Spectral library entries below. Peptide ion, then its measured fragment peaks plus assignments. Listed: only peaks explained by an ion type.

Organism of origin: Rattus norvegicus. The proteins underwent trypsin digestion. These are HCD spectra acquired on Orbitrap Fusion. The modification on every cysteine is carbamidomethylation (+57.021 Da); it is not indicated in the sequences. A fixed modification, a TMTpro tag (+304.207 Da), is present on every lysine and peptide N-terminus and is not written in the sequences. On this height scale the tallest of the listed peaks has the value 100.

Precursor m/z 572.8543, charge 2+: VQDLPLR
> 157.108 = 2 [y1-H2O]
> 158.092 = 5 [y1-NH3]
> 175.119 = 48 [y1]
> 183.149 = 10 [internal LP-CO]
> 211.144 = 9 [internal LP]
> 244.093 = 4 [internal QD]
> 271.176 = 4 [y2-NH3]
> 288.203 = 1 [y2]
> 305.214 = 6 [tag ion]
> 324.228 = 1 [internal LPL]
> 357.177 = 2 [internal QDL]
> 367.245 = 1 [y3-H2O]
> 368.229 = 26 [y3-NH3]
> 376.288 = 7 [a1]
> 385.256 = 18 [y3]
> 404.283 = 14 [b1]
> 480.329 = 2 [y4-H2O]
> 481.313 = 6 [y4-NH3]
> 498.340 = 100 [y4]
> 532.341 = 5 [b2]
> 596.340 = 1 [y5-NH3]
> 613.367 = 2 [y5]
> 647.368 = 47 [b3]
> 724.399 = 1 [y6-NH3]
> 732.457 = 3 [a4]
> 741.425 = 4 [y6]
> 760.452 = 13 [b4]
> 857.505 = 2 [b5]
ID confidence: 0.99

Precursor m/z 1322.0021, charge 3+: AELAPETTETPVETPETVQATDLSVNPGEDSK
> 169.133 = 11 [internal PV-CO]
> 197.128 = 10 [internal PV]
> 199.107 = 7 [internal TP]
> 201.123 = 3 [internal TV]
> 213.087 = 3 [internal ET-H2O]
> 227.102 = 12 [internal PE]
> 231.097 = 3 [internal ET]
> 284.124 = 5 [internal PGE]
> 298.176 = 2 [internal TPV]
> 305.214 = 5 [tag ion]
> 310.139 = 23 [internal PET-H2O]
> 312.155 = 2 [internal VET-H2O]
> 326.171 = 15 [internal PVE]
> 328.150 = 16 [internal PET]
> 329.182 = 3 [internal TVQ]
> 330.165 = 3 [internal VET]
> 348.256 = 2 [a1]
> 376.251 = 10 [b1]
> 398.167 = 3 [internal NPGE]
> 399.151 = 5 [internal PGED]
> 401.203 = 3 [internal ATDL]
> 416.177 = 3 [internal QATD]
> 427.218 = 20 [internal ETPV]
> 429.197 = 3 [internal PETT]
> 451.319 = 12 [y1]
> 468.751 = 8 [y6(2+)]
> 477.299 = 3 [a2]
> 505.294 = 20 [b2]
> 538.351 = 29 [y2]
> 555.276 = 7 [internal PETVQ]
> 558.240 = 3 [internal PETTE]
> 590.382 = 4 [a3]
> 618.377 = 38 [b3]
> 626.313 = 5 [internal PETVQA]
> 653.314 = 2 [internal PVETPE]
> 653.378 = 15 [y3]
> 659.288 = 3 [internal PETTET]
> 661.420 = 4 [a4]
> 689.415 = 100 [b4]
> 764.411 = 2 [y4-H2O]
> 782.420 = 5 [y4]
> 839.442 = 8 [y5]
> 915.509 = 12 [b6]
> 918.483 = 6 [y6-H2O]
> 936.494 = 78 [y6]
> 1016.557 = 8 [b7]
> 1032.524 = 3 [y7-H2O]
> 1033.514 = 5 [y7-NH3]
> 1050.537 = 37 [y7]
> 1099.595 = 4 [b8-H2O]
> 1117.603 = 5 [b8]
> 1149.606 = 8 [y8]
> 1228.636 = 2 [b9-H2O]
> 1236.638 = 14 [y9]
> 1246.648 = 14 [b9]
> 1319.699 = 3 [a10]
> 1329.685 = 6 [b10-H2O]
> 1347.694 = 24 [b10]
> 1464.748 = 2 [y11]
> 1543.814 = 3 [b12]
> 1565.792 = 3 [y12]
> 1672.856 = 3 [b13]
> 1773.905 = 3 [b14]
ID confidence: 0.99

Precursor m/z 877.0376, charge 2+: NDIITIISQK
> 215.139 = 4 [internal IT]
> 305.215 = 29 [tag ion]
> 391.263 = 3 [a1]
> 419.258 = 15 [b1]
> 451.320 = 69 [y1]
> 534.284 = 100 [b2]
> 561.367 = 3 [y2-H2O]
> 562.353 = 8 [y2-NH3]
> 579.379 = 14 [y2]
> 619.373 = 8 [a3]
> 647.368 = 66 [b3]
> 648.399 = 2 [y3-H2O]
> 666.411 = 56 [y3]
> 732.455 = 5 [a4]
> 760.452 = 47 [b4]
> 779.494 = 37 [y4]
> 843.489 = 27 [b5-H2O]
> 861.500 = 45 [b5]
> 868.032 = 5 [p-H2O(2+)]
> 892.578 = 15 [y5]
> 946.588 = 5 [a6]
> 956.574 = 25 [b6-H2O]
> 974.584 = 26 [b6]
> 993.626 = 24 [y6]
> 1087.668 = 25 [b7]
> 1106.712 = 10 [y7]
> 1156.690 = 3 [b8-H2O]
> 1174.700 = 5 [b8]
> 1219.794 = 6 [y8]
> 1284.741 = 3 [b9-H2O]
> 1302.763 = 3 [b9]
ID confidence: 0.99